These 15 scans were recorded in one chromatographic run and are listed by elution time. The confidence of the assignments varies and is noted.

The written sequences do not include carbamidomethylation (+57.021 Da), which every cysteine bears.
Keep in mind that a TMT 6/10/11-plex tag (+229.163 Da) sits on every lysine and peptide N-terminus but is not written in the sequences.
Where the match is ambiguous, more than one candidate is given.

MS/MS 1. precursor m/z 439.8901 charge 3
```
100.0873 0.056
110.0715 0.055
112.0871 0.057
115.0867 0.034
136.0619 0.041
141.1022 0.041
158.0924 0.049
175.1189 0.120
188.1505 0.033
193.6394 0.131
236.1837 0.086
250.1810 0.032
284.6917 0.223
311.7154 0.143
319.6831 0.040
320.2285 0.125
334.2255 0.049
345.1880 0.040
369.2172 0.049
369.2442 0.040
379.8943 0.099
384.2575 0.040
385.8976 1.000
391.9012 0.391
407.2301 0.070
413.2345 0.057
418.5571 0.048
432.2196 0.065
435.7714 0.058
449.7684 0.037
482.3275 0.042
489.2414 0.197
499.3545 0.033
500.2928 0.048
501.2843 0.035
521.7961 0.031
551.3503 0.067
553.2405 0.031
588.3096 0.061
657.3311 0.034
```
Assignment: RLS[Phospho]VGSSM[Oxidation]R - high
Chemical formula: C47[13C]4H94N16[15N]O19PS | Share of listed intensity explained: 33% | Backbone bonds with an ion: 4 of 8 | Species: Mus musculus | Measured neutral mass: 1316.648 Da
Fragment ions:
b3-H3PO4++ 284.6917
y5-CH4SO+ 489.2414
b1++ 193.6394
y1+ 175.1189
precursor-H3PO4+++ 407.2301
y4-CH4SO+ 432.2196
y6-CH4SO+ 588.3096
immonium R-NH3 112.0871
b4-H3PO4++ 334.2255
y1-NH3+ 158.0924
precursor-CH4SO+++ 418.5571
b2-NH3+ 482.3275
y3-CH4SO+ 345.1880
b7-H3PO4++ 449.7684
b2+ 499.3545
b2++ 250.1810
y5+ 553.2405

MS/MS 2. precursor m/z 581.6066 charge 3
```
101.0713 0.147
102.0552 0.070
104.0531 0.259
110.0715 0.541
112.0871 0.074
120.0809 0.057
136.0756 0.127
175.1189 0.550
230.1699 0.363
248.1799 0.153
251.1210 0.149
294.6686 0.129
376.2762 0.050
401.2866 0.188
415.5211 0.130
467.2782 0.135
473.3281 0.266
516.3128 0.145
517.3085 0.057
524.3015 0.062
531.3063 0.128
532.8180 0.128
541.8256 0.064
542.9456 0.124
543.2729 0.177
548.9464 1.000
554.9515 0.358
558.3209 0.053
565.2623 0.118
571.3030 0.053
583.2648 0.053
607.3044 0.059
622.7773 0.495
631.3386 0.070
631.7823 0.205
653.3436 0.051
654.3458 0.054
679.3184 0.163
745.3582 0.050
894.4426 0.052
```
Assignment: SDRYS[Phospho]GHDDLIR - high
Chemical formula: C67[13C]4H113N21[15N]O27P | Share of listed intensity explained: 58% | Backbone bonds with an ion: 5 of 11 | Species: Mus musculus | Measured neutral mass: 1741.798 Da
Fragment ions:
precursor-H3PO4+++ 548.9464
y1+ 175.1189
immonium H 110.0715
b9-H3PO4++ 622.7773
whole tag 230.1699
y3+ 401.2866
b10-H3PO4++ 679.3184
y4+ 516.3128
b3++ 294.6686
immonium Y 136.0756
b8-H3PO4++ 565.2623
immonium R-NH3 112.0871
y5+ 631.3386
y10-H3PO4++ 607.3044
b3-NH3+ 571.3030
y8-H3PO4+ 894.4426

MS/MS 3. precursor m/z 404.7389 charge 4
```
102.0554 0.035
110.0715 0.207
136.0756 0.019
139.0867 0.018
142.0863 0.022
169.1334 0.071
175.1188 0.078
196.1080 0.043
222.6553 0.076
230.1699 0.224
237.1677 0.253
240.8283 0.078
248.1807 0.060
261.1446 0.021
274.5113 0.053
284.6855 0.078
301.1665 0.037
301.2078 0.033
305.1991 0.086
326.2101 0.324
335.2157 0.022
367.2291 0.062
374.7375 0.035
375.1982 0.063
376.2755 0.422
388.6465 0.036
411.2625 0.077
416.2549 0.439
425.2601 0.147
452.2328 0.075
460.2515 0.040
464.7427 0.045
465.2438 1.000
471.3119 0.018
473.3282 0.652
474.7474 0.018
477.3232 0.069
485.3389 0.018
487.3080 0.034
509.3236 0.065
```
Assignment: RVPS[Phospho]PTPVPK - fairly high
Chemical formula: C65[13C]8H125N16[15N]2O20P | Share of listed intensity explained: 61% | Backbone bonds with an ion: 4 of 9 | Species: Mus musculus | Measured neutral mass: 1614.926 Da
Fragment ions:
b6-H2O++ 465.2438
y2+ 473.3282
y1+ 376.2755
b4-H3PO4++ 326.2101
y2++ 237.1677
whole tag 230.1699
b6-H3PO4++ 425.2601
b4++ 375.1982
b5-H3PO4++ 374.7375
b2+ 485.3389

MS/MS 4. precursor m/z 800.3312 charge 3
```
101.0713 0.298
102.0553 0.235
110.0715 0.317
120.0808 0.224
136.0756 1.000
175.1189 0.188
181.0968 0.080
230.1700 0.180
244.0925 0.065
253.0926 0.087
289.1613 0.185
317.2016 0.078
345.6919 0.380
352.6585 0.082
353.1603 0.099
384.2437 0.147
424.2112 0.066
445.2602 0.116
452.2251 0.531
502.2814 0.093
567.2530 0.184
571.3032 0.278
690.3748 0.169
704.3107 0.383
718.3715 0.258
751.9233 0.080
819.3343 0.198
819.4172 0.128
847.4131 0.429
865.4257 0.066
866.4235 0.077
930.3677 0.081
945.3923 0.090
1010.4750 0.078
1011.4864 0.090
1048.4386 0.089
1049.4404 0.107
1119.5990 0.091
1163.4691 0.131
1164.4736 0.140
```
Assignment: SQGS[Phospho]FEYQDTQDHDYGGR - high
Chemical formula: C95[13C]4H141N27[15N]O40P | Share of listed intensity explained: 82% | Backbone bonds with an ion: 12 of 17 | Species: Mus musculus | Measured neutral mass: 2397.972 Da
Fragment ions:
immonium Y 136.0756
y4+ 452.2251
b6-H3PO4+ 847.4131
y6+ 704.3107
immonium H 110.0715
immonium Q 101.0713
b4-H3PO4+ 571.3032
b5-H3PO4+ 718.3715
immonium E 102.0553
immonium F 120.0808
y7+ 819.3343
y1+ 175.1189
y3+ 289.1613
y5+ 567.2530
whole tag 230.1700
y10+ isotope 1164.4736
y10+ 1163.4691
b2+ 445.2602
y9+ isotope 1049.4404
b3+ 502.2814
b6+ 945.3923
b7-H3PO4+ isotope 1011.4864
y9+ 1048.4386
int. DH 253.0926
y6++ 352.6585
y8-NH3+ 930.3677
b7-H3PO4+ 1010.4750
b1+ 317.2016
int. QD 244.0925

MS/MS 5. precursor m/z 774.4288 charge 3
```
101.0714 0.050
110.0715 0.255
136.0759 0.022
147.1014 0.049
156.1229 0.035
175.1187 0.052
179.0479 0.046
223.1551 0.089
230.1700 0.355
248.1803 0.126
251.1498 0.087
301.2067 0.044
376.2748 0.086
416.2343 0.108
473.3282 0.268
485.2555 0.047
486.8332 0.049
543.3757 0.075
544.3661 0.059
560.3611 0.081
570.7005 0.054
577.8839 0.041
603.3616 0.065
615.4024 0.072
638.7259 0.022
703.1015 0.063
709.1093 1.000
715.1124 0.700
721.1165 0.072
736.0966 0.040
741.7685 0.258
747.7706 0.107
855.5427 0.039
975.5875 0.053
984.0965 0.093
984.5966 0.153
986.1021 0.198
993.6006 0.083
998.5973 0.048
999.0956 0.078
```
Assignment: ADS[Phospho]KES[Phospho]LKAAPK - high
Chemical formula: C85[13C]16H175N19[15N]4O33P2 | Share of listed intensity explained: 28% | Backbone bonds with an ion: 8 of 11 | Species: Mus musculus | Measured neutral mass: 2320.265 Da
Fragment ions:
whole tag 230.1700
y2+ 473.3282
precursor-H3PO4+++ 741.7685
b2+ 416.2343
y1+ 376.2748
y6++ 543.3757
y4+ 615.4024
y3+ 544.3661
y5++ 486.8332
b3-H3PO4+ 485.2555
b1+ 301.2067
y7-H3PO4++ 577.8839

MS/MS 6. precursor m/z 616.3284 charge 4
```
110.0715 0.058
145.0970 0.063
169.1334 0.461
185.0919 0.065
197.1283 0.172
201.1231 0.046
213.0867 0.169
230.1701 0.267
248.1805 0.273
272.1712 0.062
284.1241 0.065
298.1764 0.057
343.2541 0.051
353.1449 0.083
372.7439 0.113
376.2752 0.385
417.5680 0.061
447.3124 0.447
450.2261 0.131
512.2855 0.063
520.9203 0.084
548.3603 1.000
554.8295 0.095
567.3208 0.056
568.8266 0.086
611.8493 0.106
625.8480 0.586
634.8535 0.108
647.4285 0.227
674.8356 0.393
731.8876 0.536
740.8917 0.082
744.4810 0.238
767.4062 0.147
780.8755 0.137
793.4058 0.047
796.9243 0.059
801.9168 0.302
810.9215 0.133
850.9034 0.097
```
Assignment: SKFM[Oxidation]PAAQDT[Phospho]DSKPR - very low; else SKFM[Oxidation]PAAQDTDS[Phospho]KPR - very low; else LFRSHGNNTS[Phospho]RPGAAGPGK - very low
Measured neutral mass: 2461.284 Da
Fragment ions under the best match:
whole tag 230.1701
b10-H3PO4++ 767.4062
b6++ 568.8266
y2+ 272.1712

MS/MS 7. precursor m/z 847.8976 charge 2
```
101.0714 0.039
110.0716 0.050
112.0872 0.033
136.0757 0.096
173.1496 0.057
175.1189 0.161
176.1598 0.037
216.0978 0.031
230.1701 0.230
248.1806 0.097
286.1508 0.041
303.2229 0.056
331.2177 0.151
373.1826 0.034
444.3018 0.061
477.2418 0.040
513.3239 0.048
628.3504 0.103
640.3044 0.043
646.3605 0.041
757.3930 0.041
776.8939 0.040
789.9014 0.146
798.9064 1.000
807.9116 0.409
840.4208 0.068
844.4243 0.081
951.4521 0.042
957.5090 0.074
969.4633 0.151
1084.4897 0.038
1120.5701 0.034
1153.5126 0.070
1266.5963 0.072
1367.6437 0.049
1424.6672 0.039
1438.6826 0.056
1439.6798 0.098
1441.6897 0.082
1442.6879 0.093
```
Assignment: TLS[Phospho]DESIYSSQR - high
Chemical formula: C65[13C]4H113N17[15N]O29P | Share of listed intensity explained: 69% | Backbone bonds with an ion: 8 of 11 | Species: Mus musculus | Measured neutral mass: 1693.781 Da
Fragment ions:
precursor-H3PO4++ 798.9064
whole tag 230.1701
y1+ 175.1189
b1+ 331.2177
y8+ 969.4633
b4-H3PO4+ 628.3504
immonium Y 136.0757
b6-H3PO4+ 844.4243
b7-H3PO4+ 957.5090
y11-H3PO4+ 1266.5963
y10-H3PO4+ 1153.5126
y7+ 840.4208
b2+ 444.3018
a1+ 303.2229
b3-H3PO4+ 513.3239
y5+ 640.3044
y8-H2O+ 951.4521
y2-NH3+ 286.1508
b5-H3PO4+ 757.3930
y4+ 477.2418
immonium Q 101.0714
y9+ 1084.4897
b8-H3PO4+ 1120.5701
y3-NH3+ 373.1826
immonium R-NH3 112.0872
int. SQ 216.0978

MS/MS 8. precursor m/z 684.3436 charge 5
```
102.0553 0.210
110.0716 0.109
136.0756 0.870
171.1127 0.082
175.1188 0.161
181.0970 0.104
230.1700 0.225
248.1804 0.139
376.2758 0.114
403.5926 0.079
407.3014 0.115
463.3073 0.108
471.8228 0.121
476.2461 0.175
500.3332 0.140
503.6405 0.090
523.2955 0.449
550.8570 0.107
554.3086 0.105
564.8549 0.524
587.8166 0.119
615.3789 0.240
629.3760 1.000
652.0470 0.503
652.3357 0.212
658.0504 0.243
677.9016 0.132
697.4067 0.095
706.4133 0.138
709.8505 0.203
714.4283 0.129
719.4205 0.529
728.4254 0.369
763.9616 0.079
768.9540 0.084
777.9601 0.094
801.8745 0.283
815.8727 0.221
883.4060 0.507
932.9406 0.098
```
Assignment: LLKEGEEPTVYS[Phospho]DDEEPKDETAR - fairly high
Chemical formula: C136[13C]12H237N31[15N]3O55P | Share of listed intensity explained: 72% | Backbone bonds with an ion: 14 of 22 | Species: Mus musculus | Measured neutral mass: 3416.682 Da
Fragment ions:
b7++ 629.3760
immonium Y 136.0756
b9-H2O++ 719.4205
b6++ 564.8549
y13-H3PO4++ 883.4060
y7++ 523.2955
b9++ 728.4254
y12-H3PO4++ 801.8745
whole tag 230.1700
y9++ 652.3357
immonium E 102.0553
y10++ 709.8505
y4+ 476.2461
y1+ 175.1188
b5++ 500.3332
b8++ 677.9016
b4++ 471.8228
y8++ 587.8166
b3++ 407.3014
b4-NH3++ 463.3073
y14-H3PO4++ 932.9406
b10++ 777.9601
b10-H2O++ 768.9540

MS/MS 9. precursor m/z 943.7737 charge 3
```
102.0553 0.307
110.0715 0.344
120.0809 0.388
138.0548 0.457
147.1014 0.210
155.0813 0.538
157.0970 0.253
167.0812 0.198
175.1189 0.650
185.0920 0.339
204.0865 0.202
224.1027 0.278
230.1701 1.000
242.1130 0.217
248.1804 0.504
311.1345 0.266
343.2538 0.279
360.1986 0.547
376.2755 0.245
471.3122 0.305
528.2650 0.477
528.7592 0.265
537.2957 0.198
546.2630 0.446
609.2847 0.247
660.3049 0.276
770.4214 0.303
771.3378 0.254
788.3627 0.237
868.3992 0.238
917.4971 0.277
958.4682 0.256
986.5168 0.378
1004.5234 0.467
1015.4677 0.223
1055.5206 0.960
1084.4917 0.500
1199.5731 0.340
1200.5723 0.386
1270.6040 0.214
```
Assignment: LQS[Phospho]TEFSPSGSEAGSPGLQNGEGQR - medium; else LQST[Phospho]EFSPSGSEAGSPGLQNGEGQR - very low
Species: Mus musculus | Measured neutral mass: 2828.299 Da
Fragment ions under the best match:
whole tag 230.1701
y10+ 1055.5206
y1+ 175.1189
y3+ 360.1986
int. PG 155.0813
b7-H2O+ 1084.4917
y10++ 528.2650
b7-H3PO4+ 1004.5234
y5+ 546.2630
immonium F 120.0809
int. SP 185.0920
immonium E 102.0553
b2+ 471.3122
b5-H3PO4+ 770.4214
b1+ 343.2538
int. PSG-H2O 224.1027
b6-H3PO4+ 917.4971
y6+ 660.3049
y9+ 958.4682
y7-NH3+ 771.3378
int. SP-CO 157.0970
b5+ 868.3992
y7+ 788.3627
b6+ 1015.4677
int. PSG 242.1130
y13+ 1270.6040
int. SP-H2O 167.0812

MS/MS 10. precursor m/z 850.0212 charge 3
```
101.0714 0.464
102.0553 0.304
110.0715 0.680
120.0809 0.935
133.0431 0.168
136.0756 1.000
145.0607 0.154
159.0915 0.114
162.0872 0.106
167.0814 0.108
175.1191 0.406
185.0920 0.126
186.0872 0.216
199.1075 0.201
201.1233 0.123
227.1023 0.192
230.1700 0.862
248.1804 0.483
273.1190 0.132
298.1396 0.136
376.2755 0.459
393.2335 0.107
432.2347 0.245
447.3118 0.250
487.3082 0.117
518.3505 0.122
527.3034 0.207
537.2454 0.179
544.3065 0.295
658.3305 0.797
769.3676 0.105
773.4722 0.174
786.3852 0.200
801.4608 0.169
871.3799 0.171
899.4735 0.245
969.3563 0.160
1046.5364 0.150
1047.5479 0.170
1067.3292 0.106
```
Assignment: LS[Phospho]DCS[Phospho]DYSGQFLQPEAWR - medium
Measured neutral mass: 2547.042 Da
Fragment ions:
immonium Y 136.0756
immonium F 120.0809
whole tag 230.1700
y5+ 658.3305
immonium Q 101.0714
y1+ 175.1191
immonium E 102.0553
y7+ 899.4735
y3+ 432.2347
int. GQ 186.0872
b3-H3PO4+ 527.3034
int. PE-CO 199.1075
y6+ 786.3852
int. PE 227.1023
y8+ isotope 1047.5479
immonium C(cam) 133.0431
b6-H3PO4+ 969.3563
int. SG 145.0607
y8+ 1046.5364
int. PEA 298.1396
int. SGQ 273.1190
immonium W 159.0915
b6+ 1067.3292
y6-NH3+ 769.3676

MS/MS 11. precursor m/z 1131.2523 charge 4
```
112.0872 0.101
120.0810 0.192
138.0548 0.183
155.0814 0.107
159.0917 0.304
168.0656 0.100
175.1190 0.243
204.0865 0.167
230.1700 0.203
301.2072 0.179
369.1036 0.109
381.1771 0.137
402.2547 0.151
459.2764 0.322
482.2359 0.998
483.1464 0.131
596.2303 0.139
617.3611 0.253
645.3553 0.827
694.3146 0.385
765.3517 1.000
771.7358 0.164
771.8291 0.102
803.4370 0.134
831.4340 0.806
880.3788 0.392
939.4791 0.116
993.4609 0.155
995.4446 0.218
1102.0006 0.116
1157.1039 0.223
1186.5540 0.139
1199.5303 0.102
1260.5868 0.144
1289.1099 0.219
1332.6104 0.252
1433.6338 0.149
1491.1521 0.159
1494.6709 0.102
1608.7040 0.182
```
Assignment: ATGWWSS[Phospho]DDNLDSDSGFLGGRPPGEPGGPFCLDAPDGSYR - low; else ATGWWS[Phospho]SDDNLDSDSGFLGGRPPGEPGGPFCLDAPDGSYR - very low; else ATGWWSSDDNLDS[Phospho]DSGFLGGRPPGEPGGPFCLDAPDGSYR - very low; else ATGWWSSDDNLDSDS[Phospho]GFLGGRPPGEPGGPFCLDAPDGSYR - very low
Species: Mus musculus | Measured neutral mass: 4520.980 Da
Fragment ions under the best match:
y7+ 765.3517
y4+ 482.2359
b4+ 645.3553
b5+ 831.4340
y8+ 880.3788
y6+ 694.3146
b3+ 459.2764
immonium W 159.0917
a4+ 617.3611
y1+ 175.1190
whole tag 230.1700
immonium F 120.0810
y15+ 1608.7040
b1+ 301.2072
y9+ 993.4609
b2+ 402.2547
y23++ 1186.5540
int. PPGE 381.1771
a5+ 803.4370
int. PG 155.0814
immonium R-NH3 112.0872

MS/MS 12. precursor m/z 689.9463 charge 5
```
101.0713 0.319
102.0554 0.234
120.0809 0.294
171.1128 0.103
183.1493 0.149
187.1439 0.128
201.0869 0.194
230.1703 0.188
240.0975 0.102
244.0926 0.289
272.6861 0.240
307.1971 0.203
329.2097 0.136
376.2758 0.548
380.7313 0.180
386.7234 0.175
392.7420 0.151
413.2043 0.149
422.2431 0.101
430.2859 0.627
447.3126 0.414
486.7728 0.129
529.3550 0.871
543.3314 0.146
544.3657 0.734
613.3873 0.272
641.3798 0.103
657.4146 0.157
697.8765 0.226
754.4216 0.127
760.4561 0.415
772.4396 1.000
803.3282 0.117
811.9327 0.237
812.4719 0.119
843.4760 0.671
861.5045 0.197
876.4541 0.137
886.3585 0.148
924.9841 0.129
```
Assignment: SLVQDAPLSDCTETIEGLAEQTFS[Phospho]PAK - fairly high
Chemical formula: C140[13C]8H240N33[15N]2O54PS | Share of listed intensity explained: 76% | Backbone bonds with an ion: 8 of 26 | Species: Mus musculus | Measured neutral mass: 3444.695 Da
Fragment ions:
b5+ 772.4396
b3+ 529.3550
y3+ 544.3657
b6+ 843.4760
b2+ 430.2859
y1+ 376.2758
y5-H3PO4+ 760.4561
y2+ 447.3126
immonium Q 101.0713
immonium F 120.0809
int. QD 244.0926
y4-H3PO4+ 613.3873
y3++ 272.6861
immonium E 102.0554
y4-H3PO4++ 307.1971
y6-H3PO4+ 861.5045
int. AE 201.0869
whole tag 230.1703
y5-H3PO4++ 380.7313
b4+ 657.4146
int. PLSD 413.2043
int. GL 171.1128

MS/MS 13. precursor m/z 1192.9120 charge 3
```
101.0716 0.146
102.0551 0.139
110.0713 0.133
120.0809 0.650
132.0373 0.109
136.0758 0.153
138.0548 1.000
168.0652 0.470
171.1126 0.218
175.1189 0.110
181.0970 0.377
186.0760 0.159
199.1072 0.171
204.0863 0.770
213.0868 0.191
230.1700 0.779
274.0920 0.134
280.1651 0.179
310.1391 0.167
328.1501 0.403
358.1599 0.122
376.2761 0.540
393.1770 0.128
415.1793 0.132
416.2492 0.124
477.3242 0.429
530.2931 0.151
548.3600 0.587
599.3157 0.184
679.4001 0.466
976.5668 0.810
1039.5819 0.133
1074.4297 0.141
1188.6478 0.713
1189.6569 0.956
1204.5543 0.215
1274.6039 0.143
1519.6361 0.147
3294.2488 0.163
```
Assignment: WNS[Phospho]NDFIDAFASPTEVEGVPDPTVMATK - fairly high
Chemical formula: C151[13C]8H241N34[15N]2O53PS | Share of listed intensity explained: 60% | Backbone bonds with an ion: 9 of 27 | Species: Mus musculus | Measured neutral mass: 3575.714 Da
Fragment ions:
y9+ isotope 1189.6569
y7+ 976.5668
whole tag 230.1700
y9+ 1188.6478
immonium F 120.0809
y3+ 548.3600
y1+ 376.2761
y4+ 679.4001
y2+ 477.3242
int. PTE 328.1501
b3-H3PO4+ 599.3157
int. PDP 310.1391
b2+ 530.2931
b10+ 1519.6361
b9-H3PO4+ 1274.6039
immonium E 102.0551
int. SPTE 415.1793
b1+ 416.2492
int. EVE 358.1599

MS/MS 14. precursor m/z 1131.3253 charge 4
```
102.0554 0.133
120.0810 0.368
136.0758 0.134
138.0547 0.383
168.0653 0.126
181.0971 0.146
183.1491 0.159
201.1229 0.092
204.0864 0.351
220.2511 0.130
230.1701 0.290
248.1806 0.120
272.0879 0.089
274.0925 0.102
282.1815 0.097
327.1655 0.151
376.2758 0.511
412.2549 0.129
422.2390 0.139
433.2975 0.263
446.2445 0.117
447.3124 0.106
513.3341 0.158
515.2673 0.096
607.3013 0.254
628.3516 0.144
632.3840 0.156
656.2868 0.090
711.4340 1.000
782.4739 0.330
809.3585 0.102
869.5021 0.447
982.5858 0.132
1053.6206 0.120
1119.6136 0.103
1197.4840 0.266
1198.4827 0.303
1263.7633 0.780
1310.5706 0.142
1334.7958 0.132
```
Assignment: TDS[Phospho]LTGEDSLLDCSLLSNPTAGLLEEFAPIALSAPTHK - fairly high
Chemical formula: C189[13C]8H320N45[15N]2O69PS | Share of listed intensity explained: 68% | Backbone bonds with an ion: 10 of 37 | Species: Mus musculus | Measured neutral mass: 4521.272 Da
Fragment ions:
y4+ 711.4340
y10+ 1263.7633
y1+ 376.2758
y6+ 869.5021
immonium F 120.0810
y5+ 782.4739
b9-H2O+ isotope 1198.4827
whole tag 230.1701
b9-H2O+ 1197.4840
y2+ 513.3341
y10++ 632.3840
int. PTAG 327.1655
b4-H3PO4+ 628.3516
b10-H2O+ 1310.5706
immonium E 102.0554
y7+ 982.5858
y11+ 1334.7958
y8+ 1053.6206
b2+ 446.2445
b5-H2O+ 809.3585
int. API 282.1815
b3-H3PO4+ 515.2673
int. SL 201.1229

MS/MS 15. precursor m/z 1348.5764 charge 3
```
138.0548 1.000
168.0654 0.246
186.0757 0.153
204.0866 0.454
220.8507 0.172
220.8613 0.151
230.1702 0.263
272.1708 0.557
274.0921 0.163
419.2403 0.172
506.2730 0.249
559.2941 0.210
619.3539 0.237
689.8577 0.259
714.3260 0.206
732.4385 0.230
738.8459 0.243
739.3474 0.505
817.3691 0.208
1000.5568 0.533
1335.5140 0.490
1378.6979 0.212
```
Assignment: M[Oxidation]HCGLLEEPDMDS[Phospho]TESWIERCLNES[Phospho]ENK - very low; else M[Oxidation]HCGLLEEPDMDSTES[Phospho]WIERCLNES[Phospho]ENK - very low; else M[Oxidation]HCGLLEEPDMDST[Phospho]ESWIERCLNES[Phospho]ENK - very low; else M[Oxidation]HCGLLEEPDMDS[Phospho]TES[Phospho]WIERCLNESENK - very low
Measured neutral mass: 4042.707 Da
Fragment ions under the best match:
whole tag 230.1702
y3+ 619.3539
b10++ 714.3260

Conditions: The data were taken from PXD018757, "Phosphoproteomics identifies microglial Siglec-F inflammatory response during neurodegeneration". Organism: Mus musculus. Sample conditions: method: TMT labelled, phosphopeptide enrichment, LC-MS/MS. The protease used was trypsin. Precursor fragmentation: HCD.